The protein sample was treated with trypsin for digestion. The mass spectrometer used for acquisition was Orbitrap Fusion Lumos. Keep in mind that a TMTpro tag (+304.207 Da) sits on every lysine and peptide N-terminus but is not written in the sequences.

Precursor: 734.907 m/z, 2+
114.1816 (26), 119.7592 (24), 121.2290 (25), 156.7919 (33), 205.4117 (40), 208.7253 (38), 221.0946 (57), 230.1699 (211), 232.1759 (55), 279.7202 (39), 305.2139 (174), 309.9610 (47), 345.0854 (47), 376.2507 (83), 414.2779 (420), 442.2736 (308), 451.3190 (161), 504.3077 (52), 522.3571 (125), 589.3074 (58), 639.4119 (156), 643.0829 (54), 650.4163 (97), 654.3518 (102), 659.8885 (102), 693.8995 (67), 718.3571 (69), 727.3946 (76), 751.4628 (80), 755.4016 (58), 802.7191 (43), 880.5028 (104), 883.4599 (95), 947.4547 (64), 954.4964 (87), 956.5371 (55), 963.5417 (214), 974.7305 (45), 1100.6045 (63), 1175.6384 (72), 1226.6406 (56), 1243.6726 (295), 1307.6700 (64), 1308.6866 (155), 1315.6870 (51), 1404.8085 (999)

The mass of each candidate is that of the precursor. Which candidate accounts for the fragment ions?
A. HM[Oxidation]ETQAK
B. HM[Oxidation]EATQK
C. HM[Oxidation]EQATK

Choice A (HM[Oxidation]ETQAK).

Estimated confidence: secure
Annotation: tag ion at 305.21, a1 at 414.28, b1 at 442.27, y1 at 451.32, y2 at 522.36, b2 at 589.31, y3 at 650.42, b3-CH4SO at 654.35, b3 at 718.36, y4 at 751.46, b4-CH4SO at 755.40, y5 at 880.50, b5-CH4SO at 883.46, b5 at 947.45, b6-CH4SO at 954.50, y6-CH4SO at 963.54